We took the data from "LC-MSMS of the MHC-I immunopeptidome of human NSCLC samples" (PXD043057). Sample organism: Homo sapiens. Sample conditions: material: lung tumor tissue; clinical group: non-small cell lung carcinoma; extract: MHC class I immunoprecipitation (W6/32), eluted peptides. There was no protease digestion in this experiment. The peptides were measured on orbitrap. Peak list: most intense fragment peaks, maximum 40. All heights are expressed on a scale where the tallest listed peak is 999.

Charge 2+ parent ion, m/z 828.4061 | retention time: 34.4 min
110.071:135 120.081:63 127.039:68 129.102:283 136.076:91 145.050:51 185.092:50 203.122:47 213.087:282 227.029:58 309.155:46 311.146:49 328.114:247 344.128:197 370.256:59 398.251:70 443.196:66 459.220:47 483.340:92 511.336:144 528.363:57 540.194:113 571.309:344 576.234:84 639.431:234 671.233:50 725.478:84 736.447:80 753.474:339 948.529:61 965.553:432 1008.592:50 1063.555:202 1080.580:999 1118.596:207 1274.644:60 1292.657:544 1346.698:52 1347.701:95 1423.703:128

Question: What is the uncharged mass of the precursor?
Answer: Computed: 1654.798 Da. Method: (m/z − 1.00728) × 2.

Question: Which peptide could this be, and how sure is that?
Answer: RQILKNPDDPDMVD (confidence 99%)

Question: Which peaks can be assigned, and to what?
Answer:
185.092: internal PD-CO
213.087: internal PD
328.114: internal PDD
344.128: internal PDM
370.256: a3
398.251: b3
443.196: internal PDMV
483.340: a4
511.336: b4
540.194: internal PDDPD
576.234: y5
639.431: b5
671.233: internal PDDPDM
725.478: a6
736.447: b6-NH3
753.474: b6
948.529: b8-NH3
965.553: b8
1063.555: b9-NH3
1080.580: b9
1274.644: b11-H2O
1292.657: b11
1423.703: b12